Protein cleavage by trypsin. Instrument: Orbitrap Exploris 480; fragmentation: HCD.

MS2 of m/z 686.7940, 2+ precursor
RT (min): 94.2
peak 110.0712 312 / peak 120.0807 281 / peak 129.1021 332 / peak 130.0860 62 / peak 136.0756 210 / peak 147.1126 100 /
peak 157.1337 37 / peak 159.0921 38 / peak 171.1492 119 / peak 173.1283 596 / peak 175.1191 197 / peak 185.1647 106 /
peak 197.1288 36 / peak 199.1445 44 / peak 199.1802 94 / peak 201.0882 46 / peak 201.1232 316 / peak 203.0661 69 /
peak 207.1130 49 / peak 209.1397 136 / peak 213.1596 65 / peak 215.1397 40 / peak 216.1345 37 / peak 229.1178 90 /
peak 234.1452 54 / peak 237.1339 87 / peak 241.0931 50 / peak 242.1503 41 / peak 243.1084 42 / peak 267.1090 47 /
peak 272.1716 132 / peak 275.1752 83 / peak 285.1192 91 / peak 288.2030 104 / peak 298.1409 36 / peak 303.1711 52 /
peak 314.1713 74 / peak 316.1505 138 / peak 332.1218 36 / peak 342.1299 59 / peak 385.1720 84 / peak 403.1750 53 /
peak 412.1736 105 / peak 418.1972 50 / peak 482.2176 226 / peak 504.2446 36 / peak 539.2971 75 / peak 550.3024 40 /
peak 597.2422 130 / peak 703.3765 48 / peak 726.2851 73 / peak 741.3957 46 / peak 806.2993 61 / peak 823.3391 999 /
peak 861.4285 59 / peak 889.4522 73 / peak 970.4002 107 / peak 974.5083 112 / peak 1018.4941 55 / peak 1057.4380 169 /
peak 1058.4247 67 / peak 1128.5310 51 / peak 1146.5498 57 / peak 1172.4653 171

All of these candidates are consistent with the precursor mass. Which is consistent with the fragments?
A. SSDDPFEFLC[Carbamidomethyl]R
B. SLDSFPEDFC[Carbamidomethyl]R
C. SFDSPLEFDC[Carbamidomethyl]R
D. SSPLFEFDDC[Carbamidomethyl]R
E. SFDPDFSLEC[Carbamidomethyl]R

Selected: B, SLDSFPEDFC[Carbamidomethyl]R.

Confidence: firm, 99%
Ions assigned: 120.08 (immonium F); 173.13 (a(2)); 175.12 (y(1)); 201.12 (b(2)); 203.07 (int. DS); 229.12 (int. LD); 298.14 (b(3)-H2O); 316.15 (b(3)); 342.13 (int. PED); 385.17 (b(4)-H2O); 412.17 (y(6)^2); 482.22 (y(3)); 597.24 (y(4)); 726.29 (y(5)); 823.34 (y(6)); 970.40 (y(7)); 1057.44 (y(8)); 1172.47 (y(9))
Another precursor seems to contribute: LIQEWNSVDLR, 2+, precursor 686.86. Ions: 288.20 (y(2)); 703.38 (y(6)); 889.45 (y(7)); 1018.49 (y(8)); 1146.55 (y(9))